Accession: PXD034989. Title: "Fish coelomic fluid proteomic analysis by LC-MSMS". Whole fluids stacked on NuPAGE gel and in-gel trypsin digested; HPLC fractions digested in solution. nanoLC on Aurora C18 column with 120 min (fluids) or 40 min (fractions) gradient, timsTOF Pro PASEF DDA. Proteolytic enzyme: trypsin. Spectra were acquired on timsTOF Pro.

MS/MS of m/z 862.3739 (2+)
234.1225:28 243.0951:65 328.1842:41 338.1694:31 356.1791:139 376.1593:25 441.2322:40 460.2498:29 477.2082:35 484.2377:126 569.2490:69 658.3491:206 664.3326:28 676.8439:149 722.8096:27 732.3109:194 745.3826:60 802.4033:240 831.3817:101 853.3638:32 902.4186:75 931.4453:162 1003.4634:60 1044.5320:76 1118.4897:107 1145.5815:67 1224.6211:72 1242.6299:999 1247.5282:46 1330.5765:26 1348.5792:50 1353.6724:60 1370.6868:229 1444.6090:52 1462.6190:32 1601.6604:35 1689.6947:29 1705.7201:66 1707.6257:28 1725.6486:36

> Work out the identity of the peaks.
a_2 at 234.1225; b_3 at 376.1593; b_4 at 477.2082; y_4 at 569.2490; y_12-18^2 at 722.8096; y_5 at 732.3109; y_6 at 831.3817; p-18^2 at 853.3638; y_7 at 902.4186; y_8 at 1003.4634; y_9 at 1118.4897; y_10 at 1247.5282; y_11-18 at 1330.5765; y_11 at 1348.5792; y_12-18 at 1444.6090; y_12 at 1462.6190

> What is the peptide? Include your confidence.
#1 NFNTEDTAVYYC(cam)AR | very high

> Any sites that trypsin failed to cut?
No missed cleavages.

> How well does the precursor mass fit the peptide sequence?
The computed m/z is 862.3727; the error is therefore +1.4 ppm.

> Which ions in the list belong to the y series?
y4, y5, y6, y7, y8, y9, y10, y11 and y12.